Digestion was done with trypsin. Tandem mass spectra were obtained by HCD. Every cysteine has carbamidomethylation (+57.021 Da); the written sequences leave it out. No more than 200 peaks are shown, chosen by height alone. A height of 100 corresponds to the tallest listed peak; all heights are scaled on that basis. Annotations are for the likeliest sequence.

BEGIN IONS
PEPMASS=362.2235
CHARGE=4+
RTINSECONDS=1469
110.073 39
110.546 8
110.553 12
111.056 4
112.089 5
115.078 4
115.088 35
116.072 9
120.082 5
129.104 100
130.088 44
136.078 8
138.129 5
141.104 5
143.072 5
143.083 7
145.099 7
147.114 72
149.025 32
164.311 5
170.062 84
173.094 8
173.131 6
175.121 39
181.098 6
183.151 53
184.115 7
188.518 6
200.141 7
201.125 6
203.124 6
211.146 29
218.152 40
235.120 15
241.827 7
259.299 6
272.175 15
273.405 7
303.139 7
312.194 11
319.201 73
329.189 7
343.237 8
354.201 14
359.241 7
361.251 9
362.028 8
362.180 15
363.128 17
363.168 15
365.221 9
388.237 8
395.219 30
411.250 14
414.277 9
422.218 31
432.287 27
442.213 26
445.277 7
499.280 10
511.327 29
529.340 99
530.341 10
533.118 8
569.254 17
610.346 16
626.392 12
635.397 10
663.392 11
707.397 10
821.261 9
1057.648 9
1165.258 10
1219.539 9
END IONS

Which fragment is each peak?
m/z 147.11: y1+
m/z 218.15: y2+
m/z 319.20: y3+
m/z 432.29: y4+
m/z 529.34: y5+
m/z 626.39: y6+
m/z 395.22: b3+
m/z 610.35: b5+
m/z 707.40: b6+
m/z 354.20: b6++
m/z 129.10: y1-H2O+
m/z 130.09: y1-NH3+
m/z 200.14: y2-H2O+
m/z 201.13: y2-NH3+
m/z 414.28: y4-H2O+
m/z 511.33: y5-H2O+
m/z 499.28: b9-NH3++
m/z 145.10: internal TA-CO
m/z 173.09: internal TA
m/z 183.15: internal PL-CO
m/z 211.15: internal PL
m/z 312.19: internal PLT
m/z 110.07: imm(H)
m/z 112.09: imm(R-NH3)
m/z 530.34: y5+ M+1

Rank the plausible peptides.
RTHSKPLPPLTAK, secure, 99%

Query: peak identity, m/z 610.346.
Ion b5+ is the peak at m/z 610.346: the first 5 residues (RTHSK), charge 1+.

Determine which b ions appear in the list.
b3, b5 and b6.

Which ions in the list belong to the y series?
y1, y2, y3, y4, y5 and y6.